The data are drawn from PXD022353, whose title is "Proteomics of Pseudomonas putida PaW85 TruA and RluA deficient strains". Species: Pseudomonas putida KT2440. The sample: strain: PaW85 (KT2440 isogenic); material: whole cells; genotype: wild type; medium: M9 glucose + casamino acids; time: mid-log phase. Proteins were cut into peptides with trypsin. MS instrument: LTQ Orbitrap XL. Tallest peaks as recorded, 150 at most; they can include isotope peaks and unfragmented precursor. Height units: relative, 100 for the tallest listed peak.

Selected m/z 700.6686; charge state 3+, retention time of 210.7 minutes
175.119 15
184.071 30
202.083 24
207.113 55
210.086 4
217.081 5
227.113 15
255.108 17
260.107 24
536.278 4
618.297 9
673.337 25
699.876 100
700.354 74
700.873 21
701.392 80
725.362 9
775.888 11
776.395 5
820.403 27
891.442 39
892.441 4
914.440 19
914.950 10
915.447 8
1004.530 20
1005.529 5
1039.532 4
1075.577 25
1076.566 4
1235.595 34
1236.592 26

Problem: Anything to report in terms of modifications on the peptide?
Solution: Yes. Modification list: carbamidomethylation on C11.

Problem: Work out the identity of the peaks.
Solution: 175.119 y1 +R | 536.278 y4 +DVF | 673.337 y5 +H | 820.403 y6 +F | 891.442 y7 +A | 1004.530 y8 +L | 1075.577 y9 +A | 1235.595 y10 +C(cam) | 618.297 y10^2 | 725.362 y12^2 +TL | 775.888 y13^2 +T | 914.440 y16^2 +GGY | 202.083 b3 +GGS | 184.071 b3-H2O | 255.108 b4-H2O | 776.395 y13^2 13C | 892.441 y7 13C | 914.950 y16^2 13C | 915.447 y16^2 13C2 | 1005.529 y8 13C | 1236.592 y10 13C

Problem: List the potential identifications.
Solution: GGSAGGYTTLC(cam)ALAFHDVFR
Conf.: firm

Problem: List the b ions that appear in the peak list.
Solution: b3.

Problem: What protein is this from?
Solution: Prolyl oligopeptidase family protein (PP_0375, Q88QV9), residues 467 to 486.

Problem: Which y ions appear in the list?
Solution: y1, y4, y5, y6, y7, y8, y9, y10, y12, y13 and y16.